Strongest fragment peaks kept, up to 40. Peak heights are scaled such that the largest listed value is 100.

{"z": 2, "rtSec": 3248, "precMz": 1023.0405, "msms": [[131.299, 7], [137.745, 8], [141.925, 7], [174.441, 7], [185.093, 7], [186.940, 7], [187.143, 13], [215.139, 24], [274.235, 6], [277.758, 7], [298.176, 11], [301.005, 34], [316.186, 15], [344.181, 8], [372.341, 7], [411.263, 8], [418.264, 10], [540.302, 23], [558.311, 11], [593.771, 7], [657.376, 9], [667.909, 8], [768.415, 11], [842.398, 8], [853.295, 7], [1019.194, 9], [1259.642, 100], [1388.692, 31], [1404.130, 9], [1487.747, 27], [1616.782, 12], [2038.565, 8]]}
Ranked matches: {"TITLEVEPSDSIENVK[Lactyl]AK": "tentative, 40%"}
Identified fragments:
mz,ion
1259.642,y11
1388.692,y12
1487.747,y13
215.139,b2
540.302,b5-H2O
316.186,b3
187.143,a2
1616.782,y14
558.311,b5
768.415,b7-H2O
298.176,b3-H2O
418.264,y3
657.376,b6
411.263,b4-H2O
344.181,int. TLE

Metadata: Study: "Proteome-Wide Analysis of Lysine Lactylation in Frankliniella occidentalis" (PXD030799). Organism: Frankliniella sp. BIOUG14947-G11. Recorded for this sample: material: whole insect; extract: anti-lactyllysine immunoaffinity enrichment. Digest: trypsin. Mass spectrometer Q Exactive HF, fragmentation HCD.